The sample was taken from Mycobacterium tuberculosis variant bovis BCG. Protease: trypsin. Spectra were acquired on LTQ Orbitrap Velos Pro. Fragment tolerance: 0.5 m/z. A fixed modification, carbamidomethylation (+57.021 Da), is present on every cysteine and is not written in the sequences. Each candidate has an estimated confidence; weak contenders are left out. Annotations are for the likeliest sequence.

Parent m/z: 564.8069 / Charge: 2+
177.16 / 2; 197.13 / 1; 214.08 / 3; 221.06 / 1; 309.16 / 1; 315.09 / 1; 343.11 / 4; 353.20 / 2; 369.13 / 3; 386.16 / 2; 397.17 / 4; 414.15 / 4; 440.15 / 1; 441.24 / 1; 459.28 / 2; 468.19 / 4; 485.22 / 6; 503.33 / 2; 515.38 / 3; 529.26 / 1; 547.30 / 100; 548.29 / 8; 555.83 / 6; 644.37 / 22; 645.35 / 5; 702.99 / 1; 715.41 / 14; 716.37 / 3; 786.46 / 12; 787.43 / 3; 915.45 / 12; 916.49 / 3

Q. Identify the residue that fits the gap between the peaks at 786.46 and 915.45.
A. The interval measures 128.99 and matches glutamate (E), residue mass 129.04.

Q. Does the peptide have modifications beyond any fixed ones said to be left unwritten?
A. No.

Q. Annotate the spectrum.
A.
b2	214.08
b3	343.11
a4	386.16
b4-NH3	397.17
b4	414.15
b5-NH3	468.19
b5	485.22
y9^2+	515.38
y4	547.30
y4 isotope	548.29
precursor-H2O^2+	555.83
y5	644.37
y5 isotope	645.35
y6	715.41
y6 isotope	716.37
y7	786.46
y7 isotope	787.43
y8	915.45
y8 isotope	916.49

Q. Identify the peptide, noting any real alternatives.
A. VNEAAPTWLK (prob. 99%)

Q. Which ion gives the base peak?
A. Identity of m/z 547.30: y4 - the last 4 residues (TWLK), charge 1+.